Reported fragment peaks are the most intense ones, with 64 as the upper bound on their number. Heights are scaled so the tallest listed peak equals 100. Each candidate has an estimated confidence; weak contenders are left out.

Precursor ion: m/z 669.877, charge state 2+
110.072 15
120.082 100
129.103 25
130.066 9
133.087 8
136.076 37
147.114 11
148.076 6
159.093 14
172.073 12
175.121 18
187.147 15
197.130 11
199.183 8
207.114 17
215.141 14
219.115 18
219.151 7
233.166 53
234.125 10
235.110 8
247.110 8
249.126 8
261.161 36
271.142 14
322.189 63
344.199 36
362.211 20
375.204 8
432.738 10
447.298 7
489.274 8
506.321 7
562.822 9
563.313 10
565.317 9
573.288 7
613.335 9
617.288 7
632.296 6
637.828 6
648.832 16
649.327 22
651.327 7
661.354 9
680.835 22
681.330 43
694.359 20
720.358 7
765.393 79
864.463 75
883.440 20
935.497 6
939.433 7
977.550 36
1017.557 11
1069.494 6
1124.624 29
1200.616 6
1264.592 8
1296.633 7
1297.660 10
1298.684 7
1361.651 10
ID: LTFLVAQ[+0.9840]KDFR
Conf.: 99%
Modified residues: deamidation on Q7; Monoisotopic mass: 1337.7343 Da; Backbone bonds with an ion: 9 of 10; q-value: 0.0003; Precursor neutral mass: 1337.739 Da; Residues whose order the peaks leave open: K8-D9
Assigned peaks:
110.072 15 unknown
120.082 100 Imm-F
129.103 25 unknown
130.066 9 unknown
133.087 8 unknown
136.076 37 unknown
147.114 11 unknown
148.076 6 unknown
159.093 14 unknown
172.073 12 unknown
175.121 18 y1
187.147 15 a2
197.130 11 b2-H2O
199.183 8 unknown
207.114 17 unknown
215.141 14 b2
219.115 18 unknown
219.151 7 unknown
233.166 53 internal FL-CO
234.125 10 unknown
235.110 8 unknown
247.110 8 unknown
249.126 8 internal TF
261.161 36 internal FL
271.142 14 unknown
322.189 63 y2
344.199 36 b3-H2O
362.211 20 b3
375.204 8 unknown
432.738 10 y7++
447.298 7 unknown
489.274 8 y8++
506.321 7 unknown
562.822 9 y9++
563.313 10 unknown
565.317 9 y4
573.288 7 unknown
613.335 9 y10++
617.288 7 unknown
632.296 6 unknown
637.828 6 unknown
648.832 16 unknown
649.327 22 unknown
651.327 7 unknown
661.354 9 p-NH3++
680.835 22 unknown
681.330 43 unknown
694.359 20 y5
720.358 7 unknown
765.393 79 y6
864.463 75 y7
883.440 20 unknown
935.497 6 unknown
939.433 7 unknown
977.550 36 y8
1017.557 11 b9
1069.494 6 unknown
1124.624 29 y9
1200.616 6 unknown
1264.592 8 unknown
1296.633 7 unknown
1297.660 10 unknown
1298.684 7 unknown
1361.651 10 unknown

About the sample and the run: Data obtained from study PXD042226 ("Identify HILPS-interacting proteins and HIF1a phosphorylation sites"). organism=Homo sapiens. The sample: material: RNA pull-down eluate; treatment: bait: biotinylated sense HILPS RNA. Protease: trypsin. Spectra from Q Exactive, fragmentation method HCD.